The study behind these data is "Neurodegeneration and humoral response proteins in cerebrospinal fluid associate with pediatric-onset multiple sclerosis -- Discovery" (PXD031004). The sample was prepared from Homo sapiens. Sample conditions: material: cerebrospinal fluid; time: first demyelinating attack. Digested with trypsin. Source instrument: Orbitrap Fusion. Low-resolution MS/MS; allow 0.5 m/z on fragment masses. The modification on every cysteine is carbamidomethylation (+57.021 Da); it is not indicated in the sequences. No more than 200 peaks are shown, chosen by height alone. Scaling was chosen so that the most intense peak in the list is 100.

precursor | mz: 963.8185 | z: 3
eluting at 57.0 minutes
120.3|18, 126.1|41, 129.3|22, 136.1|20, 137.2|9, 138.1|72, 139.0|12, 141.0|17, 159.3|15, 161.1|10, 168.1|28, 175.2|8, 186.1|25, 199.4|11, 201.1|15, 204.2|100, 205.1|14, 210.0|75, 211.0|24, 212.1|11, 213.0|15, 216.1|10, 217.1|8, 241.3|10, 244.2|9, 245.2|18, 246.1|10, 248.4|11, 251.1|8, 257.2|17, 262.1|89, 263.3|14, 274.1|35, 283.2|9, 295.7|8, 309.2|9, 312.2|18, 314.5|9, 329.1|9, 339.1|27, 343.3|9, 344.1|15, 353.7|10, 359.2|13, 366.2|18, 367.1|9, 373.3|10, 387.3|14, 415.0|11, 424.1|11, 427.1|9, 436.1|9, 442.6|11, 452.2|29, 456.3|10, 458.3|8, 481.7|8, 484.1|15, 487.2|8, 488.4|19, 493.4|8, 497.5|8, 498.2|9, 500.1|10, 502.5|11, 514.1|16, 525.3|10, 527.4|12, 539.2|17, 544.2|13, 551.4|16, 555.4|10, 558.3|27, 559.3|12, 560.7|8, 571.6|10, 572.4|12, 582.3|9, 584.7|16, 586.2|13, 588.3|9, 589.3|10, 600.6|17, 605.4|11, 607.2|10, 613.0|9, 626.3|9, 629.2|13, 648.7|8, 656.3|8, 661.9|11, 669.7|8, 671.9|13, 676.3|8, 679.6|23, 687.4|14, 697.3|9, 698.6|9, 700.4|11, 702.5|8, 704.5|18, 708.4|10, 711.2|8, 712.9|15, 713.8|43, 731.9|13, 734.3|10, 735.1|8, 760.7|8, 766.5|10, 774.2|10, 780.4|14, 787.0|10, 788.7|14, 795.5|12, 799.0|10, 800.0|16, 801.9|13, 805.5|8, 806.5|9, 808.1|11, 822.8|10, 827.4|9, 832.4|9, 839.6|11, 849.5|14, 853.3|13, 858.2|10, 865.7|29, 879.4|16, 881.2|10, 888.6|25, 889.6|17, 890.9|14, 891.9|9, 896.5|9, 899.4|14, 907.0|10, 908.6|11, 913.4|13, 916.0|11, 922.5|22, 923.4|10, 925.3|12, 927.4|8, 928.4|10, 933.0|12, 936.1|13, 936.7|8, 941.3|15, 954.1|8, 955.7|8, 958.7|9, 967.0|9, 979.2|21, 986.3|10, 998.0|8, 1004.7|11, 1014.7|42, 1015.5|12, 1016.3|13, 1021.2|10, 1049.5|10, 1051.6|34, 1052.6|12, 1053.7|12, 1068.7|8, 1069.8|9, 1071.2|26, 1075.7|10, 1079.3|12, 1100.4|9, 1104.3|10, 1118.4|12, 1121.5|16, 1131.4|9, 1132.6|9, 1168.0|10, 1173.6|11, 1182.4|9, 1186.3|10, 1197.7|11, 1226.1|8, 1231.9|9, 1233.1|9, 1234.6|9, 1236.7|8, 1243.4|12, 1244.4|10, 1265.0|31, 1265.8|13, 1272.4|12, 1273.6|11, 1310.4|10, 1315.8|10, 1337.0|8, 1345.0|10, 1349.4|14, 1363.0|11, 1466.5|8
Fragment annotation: [(175.2, "y1 +R"), (274.1, "y2 +V"), (138.1, "y2^2"), (373.3, "y3 +V"), (922.5, "y16^2"), (979.2, "y17^2 +I"), (1014.7, "y18^2 +A"), (1071.2, "y19^2 +I"), (1186.3, "y21^2 +DD"), (1236.7, "y22^2 +T"), (1265.0, "y23^2 +G"), (262.1, "b2 +FN"), (136.1, "immonium Y")]
ID: FNVGTDDIAIEESNAIINDGKYHVVR 0.90
Modifications: none; Theoretical neutral mass: 2888.4305 Da; Error: +1.1 ppm; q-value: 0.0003; Species: Homo sapiens